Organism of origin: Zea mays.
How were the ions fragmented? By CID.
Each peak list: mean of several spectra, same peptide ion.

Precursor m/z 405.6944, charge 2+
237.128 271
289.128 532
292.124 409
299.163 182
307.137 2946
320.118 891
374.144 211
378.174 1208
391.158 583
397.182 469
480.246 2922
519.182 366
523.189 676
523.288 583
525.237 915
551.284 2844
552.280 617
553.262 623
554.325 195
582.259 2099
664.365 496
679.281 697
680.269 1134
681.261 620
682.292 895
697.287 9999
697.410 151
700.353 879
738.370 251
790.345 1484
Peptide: LN(+0.98)GFAC(+57.02)K [confident]
PTMs: deamidation on N2 and carbamidomethylation on C6; Formula: C35H55N9O11S; Bonds covered: 5 of 6; Order taken from the database: C6-K7
Assigned peaks: y(6) = 697.287 | y(2) = 307.137 | y(5) = 582.259 | y(3) = 378.174 | y(4) = 525.237 | internal-N(+0.98)GF = 320.118 | internal-N(+0.98)GFA = 391.158 | y(2)-H2O = 289.128